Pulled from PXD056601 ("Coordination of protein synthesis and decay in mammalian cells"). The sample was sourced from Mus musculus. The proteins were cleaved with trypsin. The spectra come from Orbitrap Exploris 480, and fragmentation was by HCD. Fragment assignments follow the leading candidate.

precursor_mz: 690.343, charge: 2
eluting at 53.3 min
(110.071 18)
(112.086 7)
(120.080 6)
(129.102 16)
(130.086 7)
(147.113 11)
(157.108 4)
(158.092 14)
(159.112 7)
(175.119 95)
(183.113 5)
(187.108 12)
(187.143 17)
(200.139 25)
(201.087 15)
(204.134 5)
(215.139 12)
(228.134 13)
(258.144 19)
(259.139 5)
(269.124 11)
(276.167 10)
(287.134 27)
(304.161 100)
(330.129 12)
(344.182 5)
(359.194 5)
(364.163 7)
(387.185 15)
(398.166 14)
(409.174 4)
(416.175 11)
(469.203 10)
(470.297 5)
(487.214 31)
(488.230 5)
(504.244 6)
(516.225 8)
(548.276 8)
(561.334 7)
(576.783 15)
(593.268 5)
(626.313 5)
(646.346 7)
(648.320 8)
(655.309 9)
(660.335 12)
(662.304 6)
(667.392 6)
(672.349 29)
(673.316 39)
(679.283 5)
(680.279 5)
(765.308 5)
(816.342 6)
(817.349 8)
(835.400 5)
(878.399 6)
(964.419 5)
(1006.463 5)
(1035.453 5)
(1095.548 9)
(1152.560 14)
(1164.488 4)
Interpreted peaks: 147.113 [y1+], 667.392 [y6+], 1095.548 [y10+], 548.276 [y10++], 1152.560 [y11+], 576.783 [y11++], 228.134 [b2+], 129.102 [y1-H2O+], 130.086 [y1-NH3+], 258.144 [y2-NH3+], 200.139 [a2+], 110.071 [immonium H]
Call: NLGPDTDHAALQK
Conf.: probable
Next best: none in contention
Mods: none
Molecular formula: C58H94N18O21
Calculated monoisotopic mass: 1378.6841 Da
Matched intensity: 19%
Species: Mus musculus
Precursor neutral mass: 1378.671 Da